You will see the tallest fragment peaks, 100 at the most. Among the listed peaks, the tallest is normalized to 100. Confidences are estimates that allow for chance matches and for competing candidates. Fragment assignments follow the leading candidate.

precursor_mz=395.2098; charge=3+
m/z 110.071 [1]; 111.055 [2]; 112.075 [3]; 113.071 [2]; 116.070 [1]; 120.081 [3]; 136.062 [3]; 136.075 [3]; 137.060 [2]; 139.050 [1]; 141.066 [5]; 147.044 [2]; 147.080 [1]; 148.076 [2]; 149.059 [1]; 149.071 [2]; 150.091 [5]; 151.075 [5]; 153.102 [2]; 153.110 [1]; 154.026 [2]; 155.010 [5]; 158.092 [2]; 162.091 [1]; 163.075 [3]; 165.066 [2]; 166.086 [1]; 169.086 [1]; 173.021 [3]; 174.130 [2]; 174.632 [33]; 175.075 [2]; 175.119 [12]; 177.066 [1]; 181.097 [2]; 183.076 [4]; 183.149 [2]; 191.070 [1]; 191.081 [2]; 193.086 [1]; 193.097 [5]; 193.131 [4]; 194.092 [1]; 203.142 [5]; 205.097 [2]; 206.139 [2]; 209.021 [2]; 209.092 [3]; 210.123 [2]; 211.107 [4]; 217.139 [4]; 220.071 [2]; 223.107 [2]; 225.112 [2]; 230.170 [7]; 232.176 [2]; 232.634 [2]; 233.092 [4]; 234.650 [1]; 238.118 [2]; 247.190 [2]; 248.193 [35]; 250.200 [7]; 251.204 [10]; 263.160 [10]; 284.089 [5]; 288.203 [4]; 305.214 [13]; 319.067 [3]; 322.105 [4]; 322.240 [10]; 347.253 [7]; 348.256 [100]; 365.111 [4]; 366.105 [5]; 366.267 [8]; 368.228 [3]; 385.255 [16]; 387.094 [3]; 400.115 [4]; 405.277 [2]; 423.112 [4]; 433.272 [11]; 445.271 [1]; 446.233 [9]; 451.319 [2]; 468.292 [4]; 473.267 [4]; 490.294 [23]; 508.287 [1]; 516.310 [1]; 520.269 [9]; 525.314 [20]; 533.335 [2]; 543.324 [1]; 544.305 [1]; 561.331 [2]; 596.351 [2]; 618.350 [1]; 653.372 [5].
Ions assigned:
m/z 158.092: y1-NH3
m/z 175.119: y1
m/z 193.131: y3++
m/z 234.650: y4-H3PO4++
m/z 263.160: y5-H3PO4++
m/z 288.203: y2
m/z 305.214: intact tag
m/z 368.228: y3-NH3
m/z 385.255: y3
m/z 405.277: a1
m/z 433.272: b1
m/z 468.292: y4-H3PO4
m/z 473.267: b2-NH3
m/z 490.294: b2
m/z 525.314: y5-H3PO4
m/z 533.335: a3
m/z 543.324: b3-H2O
m/z 544.305: b3-NH3
m/z 561.331: b3
m/z 596.351: y6-H3PO4
m/z 618.350: b4
m/z 653.372: y7-H3PO4
Putative peptide: (tmtpro)-QGAGT(ph)PLR
Chance of being right: 0.99
Alternative assignments: none close
Formula: C41[13C]7H84N13[15N]2O17P | Calculated monoisotopic mass: 1182.6083 Da | Precursor error: -0.6 ppm | Share of listed intensity explained: 26% | Backbone bonds with an ion: 7 of 7 | Measured neutral mass: 1182.608 Da | Order not fixed by the main ion series: none

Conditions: The sample under study is from Rattus norvegicus. Sample conditions: material: hippocampus; time: aged (70 weeks old at start); extract: phosphopeptide enrichment; tmt mix: ethanol gavage and water gavage rats; fraction: 5. The digestion used trypsin. Instrument | Q Exactive HF.